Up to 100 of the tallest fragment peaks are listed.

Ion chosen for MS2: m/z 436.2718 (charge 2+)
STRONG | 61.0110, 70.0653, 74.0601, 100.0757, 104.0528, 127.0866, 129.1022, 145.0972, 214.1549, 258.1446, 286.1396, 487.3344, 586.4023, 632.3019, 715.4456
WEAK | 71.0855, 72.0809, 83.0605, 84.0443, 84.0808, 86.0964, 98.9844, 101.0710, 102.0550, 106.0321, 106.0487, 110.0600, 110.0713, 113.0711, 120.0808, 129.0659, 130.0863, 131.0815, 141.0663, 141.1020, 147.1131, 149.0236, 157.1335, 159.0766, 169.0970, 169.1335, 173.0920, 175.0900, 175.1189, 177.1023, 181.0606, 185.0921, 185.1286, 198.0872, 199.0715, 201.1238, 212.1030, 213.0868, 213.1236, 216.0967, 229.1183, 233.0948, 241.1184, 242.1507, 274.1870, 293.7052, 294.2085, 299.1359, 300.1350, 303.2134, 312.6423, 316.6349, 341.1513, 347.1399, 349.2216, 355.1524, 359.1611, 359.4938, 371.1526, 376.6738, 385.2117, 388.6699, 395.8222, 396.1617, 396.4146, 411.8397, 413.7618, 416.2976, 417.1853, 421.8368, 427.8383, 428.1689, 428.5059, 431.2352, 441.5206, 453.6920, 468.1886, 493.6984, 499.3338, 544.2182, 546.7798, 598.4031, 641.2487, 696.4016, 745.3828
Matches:
- (cam)-VEVAIKR - 0.80
Peak identities: y1 = 175.1189, y2 = 303.2134, y3 = 416.2976, y4 = 487.3344, y5 = 586.4023, y5^2 = 293.7052, y6 = 715.4456, b2 = 286.1396, b3 = 385.2117, a1 = 129.1022, a2 = 258.1446, immonium V = 72.0809, immonium E-18 = 84.0443, immonium K-17 = 84.0808, immonium L/I = 86.0964, immonium E = 102.0550

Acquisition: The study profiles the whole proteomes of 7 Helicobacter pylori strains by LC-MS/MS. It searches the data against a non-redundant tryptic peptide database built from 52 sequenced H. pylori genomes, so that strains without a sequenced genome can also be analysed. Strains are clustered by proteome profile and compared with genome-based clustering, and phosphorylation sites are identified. The sample: organism: Helicobacter pylori. Digestion protease: trypsin.